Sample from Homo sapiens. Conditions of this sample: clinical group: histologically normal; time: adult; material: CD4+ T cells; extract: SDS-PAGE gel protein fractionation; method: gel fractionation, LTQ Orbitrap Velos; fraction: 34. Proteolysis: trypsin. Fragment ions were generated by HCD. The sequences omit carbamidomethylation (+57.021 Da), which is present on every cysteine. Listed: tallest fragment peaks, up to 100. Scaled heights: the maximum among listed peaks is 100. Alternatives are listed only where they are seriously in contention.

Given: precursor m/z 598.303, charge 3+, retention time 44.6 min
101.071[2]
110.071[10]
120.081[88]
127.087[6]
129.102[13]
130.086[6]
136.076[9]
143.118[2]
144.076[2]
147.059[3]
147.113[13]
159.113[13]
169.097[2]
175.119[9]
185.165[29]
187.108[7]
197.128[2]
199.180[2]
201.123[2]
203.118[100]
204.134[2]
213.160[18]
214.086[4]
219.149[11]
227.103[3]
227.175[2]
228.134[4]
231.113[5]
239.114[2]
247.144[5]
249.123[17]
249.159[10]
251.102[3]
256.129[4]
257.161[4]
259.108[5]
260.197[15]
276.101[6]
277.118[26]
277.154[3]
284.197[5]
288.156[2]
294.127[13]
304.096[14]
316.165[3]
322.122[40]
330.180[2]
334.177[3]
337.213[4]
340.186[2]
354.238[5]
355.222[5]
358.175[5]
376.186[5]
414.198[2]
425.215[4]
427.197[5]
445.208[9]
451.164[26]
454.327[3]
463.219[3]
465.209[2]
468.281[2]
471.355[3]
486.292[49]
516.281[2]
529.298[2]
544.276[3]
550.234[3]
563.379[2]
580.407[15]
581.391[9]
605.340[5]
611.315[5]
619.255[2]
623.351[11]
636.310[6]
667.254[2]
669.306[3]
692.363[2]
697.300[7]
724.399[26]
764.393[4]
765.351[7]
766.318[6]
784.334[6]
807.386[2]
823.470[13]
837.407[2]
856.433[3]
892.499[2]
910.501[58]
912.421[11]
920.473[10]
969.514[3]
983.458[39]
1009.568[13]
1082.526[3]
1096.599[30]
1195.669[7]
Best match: (carb)-FMEFVSVSVTHPELK, 0.99
Chemical formula: C82H125N19O24S
Monoisotopic mass: 1791.8866 Da
Cleavages seen: 12 of 14
Protein: Endoplasmic reticulum aminopeptidase 1 (ERAP1, Q9NZ08)
Residues: 381-395
Protein's organism: Homo sapiens
Neutral mass: 1791.887 Da
Stretches of unproven order: F1-M2, P12-E13
Assigned peaks: 120.081 -> imm F, 910.501 -> y8, 486.292 -> y4, 322.122 -> b2, 1096.599 -> y10, 451.164 -> b3, 277.118 -> internal EF, 724.399 -> y6, 249.123 -> internal EF-CO, 260.197 -> y2, 294.127 -> a2, 129.102 -> y1-H2O, 823.470 -> y7, 159.113 -> internal VS-CO, 1009.568 -> y9, 147.113 -> y1, 623.351 -> y5, 219.149 -> internal FV-CO, 110.071 -> imm H, 187.108 -> internal VS, 1195.669 -> y11, 697.300 -> b5, 766.318 -> b6-H2O, 784.334 -> b6, 130.086 -> y1-NH3, 247.144 -> internal FV, 605.340 -> y5-H2O, 259.108 -> internal EF-H2O, 358.175 -> internal EFV-H2O, 376.186 -> internal EFV, 425.215 -> internal SVTH, 463.219 -> internal EFVS, 334.177 -> internal FVS, 316.165 -> internal FVS-H2O, 227.103 -> internal PE, 669.306 -> a5, 201.123 -> internal VT, 340.186 -> internal PEL, 169.097 -> internal VS-H2O, 468.281 -> y4-H2O, 239.114 -> internal TH, 288.156 -> internal SVT, 465.209 -> internal THPE